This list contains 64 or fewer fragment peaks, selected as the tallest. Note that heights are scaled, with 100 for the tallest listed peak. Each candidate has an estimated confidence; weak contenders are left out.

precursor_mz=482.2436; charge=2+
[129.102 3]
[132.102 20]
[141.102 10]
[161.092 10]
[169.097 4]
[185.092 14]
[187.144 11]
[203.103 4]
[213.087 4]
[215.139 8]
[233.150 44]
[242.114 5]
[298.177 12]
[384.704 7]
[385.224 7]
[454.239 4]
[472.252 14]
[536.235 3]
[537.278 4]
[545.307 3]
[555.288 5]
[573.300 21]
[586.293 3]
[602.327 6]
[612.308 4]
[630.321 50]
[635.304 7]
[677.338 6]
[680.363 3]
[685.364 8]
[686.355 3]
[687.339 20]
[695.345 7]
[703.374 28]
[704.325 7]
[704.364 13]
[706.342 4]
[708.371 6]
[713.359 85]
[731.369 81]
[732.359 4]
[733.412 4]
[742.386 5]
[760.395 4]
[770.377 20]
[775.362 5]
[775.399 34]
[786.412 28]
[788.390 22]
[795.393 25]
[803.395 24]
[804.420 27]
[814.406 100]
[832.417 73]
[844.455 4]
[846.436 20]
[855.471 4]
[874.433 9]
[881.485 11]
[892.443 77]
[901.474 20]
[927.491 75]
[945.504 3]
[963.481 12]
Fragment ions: a2 141.102; y2 161.092; b2 169.097; y6 680.363; b6 704.325; a7 775.399; y7 795.393; b7 803.395; a8 846.436; b8 874.433; y8 892.443; precursor 963.481
ID: APDEKYVAA
Estimated confidence: probable
Modifications: none | Chemical formula: C43H66N10O15 | Calculated mass: 962.4709 Da | Share of listed intensity explained: 20% | Backbone bonds with an ion: 6 of 8 | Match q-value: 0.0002 | Neutral mass: 962.473 Da
Probably co-isolated: REVSTGTTI/2 at m/z 482.26, with y1 132.102; y2 233.150; b4 472.252; b5 573.300; b6 630.321; b7 731.369; b8 832.417

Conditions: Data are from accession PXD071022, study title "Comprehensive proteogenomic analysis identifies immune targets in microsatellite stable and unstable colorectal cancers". Species: Homo sapiens. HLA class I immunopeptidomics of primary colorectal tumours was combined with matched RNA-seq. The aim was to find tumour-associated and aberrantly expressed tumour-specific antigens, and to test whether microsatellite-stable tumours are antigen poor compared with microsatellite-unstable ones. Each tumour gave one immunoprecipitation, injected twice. Conditions of this sample: material: primary tumor tissue (large intestine); clinical group: mucinous adenocarcinoma; extract: HLA class I peptides (W6/32 immunoprecipitation). Which protease was used? None; the peptides were measured undigested. Acquisition was done on Orbitrap Ascend.